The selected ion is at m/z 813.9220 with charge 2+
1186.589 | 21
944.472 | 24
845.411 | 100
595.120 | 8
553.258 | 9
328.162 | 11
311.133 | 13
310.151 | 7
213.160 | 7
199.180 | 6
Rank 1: QAQLELVPGSEVGGSR
Confidence: 0.90
Mods: none
Formula: C68H115N21O25
Calculated monoisotopic mass: 1625.8373 Da
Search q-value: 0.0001
Order taken from the database: Q1-Q3, E5-L6, P8-R16
Ions assigned: {"int LV": 213.16, "b3-H2O": 310.15, "b3-NH3": 311.13, "b3": 328.16, "b5-NH3": 553.26, "y9": 845.41, "y10": 944.47, "y12": 1186.59}

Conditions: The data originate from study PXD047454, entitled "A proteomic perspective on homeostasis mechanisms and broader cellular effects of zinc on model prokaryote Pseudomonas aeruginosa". Source species: Pseudomonas aeruginosa PAO1. Recorded for this sample: material: cells; medium: M9 minimal medium; time: 16 h (mid-log phase). The digesting enzyme was trypsin. The mass spectrometer was Q Exactive.